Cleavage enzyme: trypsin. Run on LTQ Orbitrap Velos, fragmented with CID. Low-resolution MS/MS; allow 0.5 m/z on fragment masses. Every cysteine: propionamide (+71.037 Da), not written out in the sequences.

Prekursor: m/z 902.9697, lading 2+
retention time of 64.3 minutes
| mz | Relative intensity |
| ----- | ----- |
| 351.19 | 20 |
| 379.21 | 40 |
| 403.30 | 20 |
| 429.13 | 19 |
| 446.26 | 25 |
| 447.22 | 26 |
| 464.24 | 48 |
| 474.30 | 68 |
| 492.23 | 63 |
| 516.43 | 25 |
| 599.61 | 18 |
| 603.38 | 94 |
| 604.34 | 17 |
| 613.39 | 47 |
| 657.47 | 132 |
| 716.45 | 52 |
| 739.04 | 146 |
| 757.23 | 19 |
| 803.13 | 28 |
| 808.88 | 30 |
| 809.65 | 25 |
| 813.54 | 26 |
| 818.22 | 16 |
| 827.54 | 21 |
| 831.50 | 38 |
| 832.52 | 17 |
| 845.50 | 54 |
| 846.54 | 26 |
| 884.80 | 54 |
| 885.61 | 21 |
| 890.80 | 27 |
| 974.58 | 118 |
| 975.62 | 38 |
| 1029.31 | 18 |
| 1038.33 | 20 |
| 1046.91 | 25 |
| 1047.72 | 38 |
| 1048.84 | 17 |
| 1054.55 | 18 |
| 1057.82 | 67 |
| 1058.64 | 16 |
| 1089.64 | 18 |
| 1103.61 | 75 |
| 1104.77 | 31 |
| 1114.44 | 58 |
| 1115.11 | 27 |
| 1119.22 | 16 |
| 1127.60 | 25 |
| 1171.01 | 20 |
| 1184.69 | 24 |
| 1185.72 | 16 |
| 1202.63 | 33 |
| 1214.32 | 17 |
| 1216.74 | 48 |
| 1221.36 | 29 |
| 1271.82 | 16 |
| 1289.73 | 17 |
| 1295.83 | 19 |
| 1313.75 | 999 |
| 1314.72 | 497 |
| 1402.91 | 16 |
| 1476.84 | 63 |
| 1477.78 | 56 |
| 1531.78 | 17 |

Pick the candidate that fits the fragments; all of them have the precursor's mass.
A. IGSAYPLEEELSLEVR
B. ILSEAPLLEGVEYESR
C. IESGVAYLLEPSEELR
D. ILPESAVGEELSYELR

Best fit: A

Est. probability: 0.99
What each peak is:
ion	m/z
y11	1313.75
y11 iso1	1314.72
y12++	739.04
y11++	657.47
y8	974.58
y5	603.38
y9	1103.61
b5-H2O	474.30
b5	492.23
y12	1476.84
y12 iso1	1477.78
y7	845.50
y6	716.45
y10	1216.74
a5	464.24
y8 iso1	975.62
b8	831.50
b11	1202.63
y9 iso1	1104.77
b8-H2O	813.54
y4	516.43
b11-H2O	1184.69
y7-H2O	827.54
y3	403.30
b8 iso1	832.52
y5 iso1	604.34
b14	1531.78
b11-H2O iso1	1185.72